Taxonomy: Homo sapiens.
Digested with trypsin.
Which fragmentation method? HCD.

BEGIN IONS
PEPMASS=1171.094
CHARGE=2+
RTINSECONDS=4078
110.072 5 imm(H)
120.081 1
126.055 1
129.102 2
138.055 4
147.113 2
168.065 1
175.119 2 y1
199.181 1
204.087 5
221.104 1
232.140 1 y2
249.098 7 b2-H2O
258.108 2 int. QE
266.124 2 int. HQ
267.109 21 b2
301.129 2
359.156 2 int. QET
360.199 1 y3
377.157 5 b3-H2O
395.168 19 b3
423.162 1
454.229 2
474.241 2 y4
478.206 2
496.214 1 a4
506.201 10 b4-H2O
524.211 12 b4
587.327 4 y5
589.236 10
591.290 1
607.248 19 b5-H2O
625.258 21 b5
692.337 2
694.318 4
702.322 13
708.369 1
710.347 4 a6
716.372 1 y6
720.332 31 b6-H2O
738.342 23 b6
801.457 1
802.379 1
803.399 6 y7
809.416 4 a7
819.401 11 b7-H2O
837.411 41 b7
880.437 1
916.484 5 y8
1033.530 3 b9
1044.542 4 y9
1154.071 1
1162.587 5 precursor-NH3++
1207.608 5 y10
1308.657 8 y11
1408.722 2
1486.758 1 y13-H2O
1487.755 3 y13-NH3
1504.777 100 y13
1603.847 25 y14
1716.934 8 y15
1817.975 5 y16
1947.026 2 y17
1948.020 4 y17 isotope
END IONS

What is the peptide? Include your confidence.
EHQETIVPVTYQLSELNQGR
Probability correct: 99%

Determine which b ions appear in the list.
b2, b3, b4, b5, b6, b7 and b9.

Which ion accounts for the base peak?
m/z 1504.777 is labelled y13, which refers to the last 13 residues (PVTYQLSELNQGR), charge 1+.

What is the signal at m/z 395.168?
It is b3 at m/z 395.168: the first 3 residues (EHQ), charge 1+.

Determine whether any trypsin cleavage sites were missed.
Missed sites: 0.